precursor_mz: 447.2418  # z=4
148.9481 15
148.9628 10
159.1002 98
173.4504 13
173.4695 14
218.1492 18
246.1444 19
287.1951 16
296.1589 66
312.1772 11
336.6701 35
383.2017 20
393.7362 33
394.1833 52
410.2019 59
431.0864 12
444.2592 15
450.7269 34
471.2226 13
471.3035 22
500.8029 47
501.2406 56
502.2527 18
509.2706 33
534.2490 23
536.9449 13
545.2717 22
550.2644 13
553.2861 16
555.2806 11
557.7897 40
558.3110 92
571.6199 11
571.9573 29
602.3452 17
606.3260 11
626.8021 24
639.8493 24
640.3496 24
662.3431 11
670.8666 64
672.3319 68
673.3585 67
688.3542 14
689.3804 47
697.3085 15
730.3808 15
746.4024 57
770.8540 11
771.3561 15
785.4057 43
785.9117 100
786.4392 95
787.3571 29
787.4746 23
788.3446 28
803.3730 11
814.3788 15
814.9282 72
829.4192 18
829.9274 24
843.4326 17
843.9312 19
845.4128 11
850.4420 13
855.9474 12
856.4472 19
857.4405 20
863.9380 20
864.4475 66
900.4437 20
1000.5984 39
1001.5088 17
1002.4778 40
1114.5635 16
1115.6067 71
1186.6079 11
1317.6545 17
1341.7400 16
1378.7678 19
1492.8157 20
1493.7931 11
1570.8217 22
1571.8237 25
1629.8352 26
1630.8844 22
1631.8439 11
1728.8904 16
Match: ISRPMALTIDYVNHR (prob. 99%)
Modified residues: none
Formula: C78H128N24O22S
Monoisotopic mass: 1784.9356 Da
Bonds covered: 12 of 14
Protein's organism: Mus musculus
Precursor neutral mass: 1784.938 Da
Residues the ladder does not order: I1-S2, R3-P4
What each peak is: z1+ at 159.1002 | c2+ at 218.1492 | z2+ at 296.1589 | y2+ at 312.1772 | z5++ at 336.6701 | c7++ at 393.7362 | z6++ at 394.1833 | z3+ at 410.2019 | c8++ at 444.2592 | z7++ at 450.7269 | c4+ at 471.3035 | c9++ at 500.8029 | z4+ at 509.2706 | z9++ at 557.7897 | c10++ at 558.3110 | c5+ at 602.3452 | c11++ at 639.8493 | c11++ 13C at 640.3496 | z5+ at 672.3319 | y5+ at 688.3542 | c12++ at 689.3804 | c13++ at 746.4024 | z13++ at 785.4057 | z6+ at 787.3571 | y6+ at 803.3730 | c14++ at 814.9282 | z7+ at 900.4437 | c9+ at 1000.5984 | z9+ at 1114.5635 | z11+H+ at 1317.6545 | z13+H+ at 1570.8217 | z13+H+ 13C at 1571.8237

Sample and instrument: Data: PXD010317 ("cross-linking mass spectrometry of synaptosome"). The sample material stems from Mus musculus. Cross-linking mass spectrometry with the MS-cleavable cross-linker DSSO was used to map protein-protein interactions and complex architecture in synaptosome and microsome fractions from mouse hippocampus and cerebellum. Each preparation was fractionated by strong cation exchange and the later, higher-charged fractions were analysed by LC-MS. Proteins were subjected to digestion with trypsin. Setup: LTQ Orbitrap Elite, ETD.